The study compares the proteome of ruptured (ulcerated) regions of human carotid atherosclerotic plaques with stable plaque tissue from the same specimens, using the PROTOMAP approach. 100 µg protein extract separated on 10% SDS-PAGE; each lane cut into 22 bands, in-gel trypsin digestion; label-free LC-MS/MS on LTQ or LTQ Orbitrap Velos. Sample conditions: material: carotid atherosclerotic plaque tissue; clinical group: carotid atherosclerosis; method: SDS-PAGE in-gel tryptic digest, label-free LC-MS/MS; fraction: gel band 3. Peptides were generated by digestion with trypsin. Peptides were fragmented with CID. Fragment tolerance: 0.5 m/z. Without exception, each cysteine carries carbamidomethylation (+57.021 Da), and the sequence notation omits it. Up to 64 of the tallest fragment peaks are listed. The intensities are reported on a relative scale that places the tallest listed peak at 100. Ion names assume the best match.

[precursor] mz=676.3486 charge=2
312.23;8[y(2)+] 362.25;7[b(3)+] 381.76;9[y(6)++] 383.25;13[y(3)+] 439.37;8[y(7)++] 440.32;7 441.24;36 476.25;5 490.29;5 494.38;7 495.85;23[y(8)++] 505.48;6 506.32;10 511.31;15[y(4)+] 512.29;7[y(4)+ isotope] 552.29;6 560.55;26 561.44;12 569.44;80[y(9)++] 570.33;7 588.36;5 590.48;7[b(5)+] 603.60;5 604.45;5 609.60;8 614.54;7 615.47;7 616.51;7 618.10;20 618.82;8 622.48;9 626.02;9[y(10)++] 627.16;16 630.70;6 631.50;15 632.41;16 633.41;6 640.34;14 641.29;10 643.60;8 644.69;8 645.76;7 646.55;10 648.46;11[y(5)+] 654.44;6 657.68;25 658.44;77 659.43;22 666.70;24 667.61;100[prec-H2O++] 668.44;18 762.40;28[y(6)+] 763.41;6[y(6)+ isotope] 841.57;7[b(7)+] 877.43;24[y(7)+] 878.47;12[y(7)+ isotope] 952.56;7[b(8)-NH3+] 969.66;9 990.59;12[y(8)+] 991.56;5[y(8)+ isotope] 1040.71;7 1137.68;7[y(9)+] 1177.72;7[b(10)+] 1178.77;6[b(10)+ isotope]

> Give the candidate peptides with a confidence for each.
TLFLDNHQAHR
Match probability: 0.99
Other contenders: none